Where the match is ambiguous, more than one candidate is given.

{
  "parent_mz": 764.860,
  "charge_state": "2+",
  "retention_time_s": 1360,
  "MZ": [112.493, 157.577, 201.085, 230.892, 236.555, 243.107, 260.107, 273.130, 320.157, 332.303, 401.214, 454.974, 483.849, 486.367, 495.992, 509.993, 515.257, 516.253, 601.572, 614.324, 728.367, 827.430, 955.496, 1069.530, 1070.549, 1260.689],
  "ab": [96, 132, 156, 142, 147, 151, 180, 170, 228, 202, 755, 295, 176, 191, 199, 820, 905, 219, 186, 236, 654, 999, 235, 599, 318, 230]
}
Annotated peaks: 827.430 y7; 515.257 y4; 401.214 y3; 728.367 y6; 1069.530 y9; 614.324 y5; 955.496 y8; 260.107 int(MQ); 201.085 b2; 243.107 int(QN)
Candidate sequences:
#1 EAMQNQVNVNPER - 99%
Calculated mass: 1527.7100 Da | Explained intensity: 56% | Bonds covered: 8 of 12 | Species: Homo sapiens

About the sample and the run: Species of origin: Homo sapiens. Ion dissociation was performed by HCD.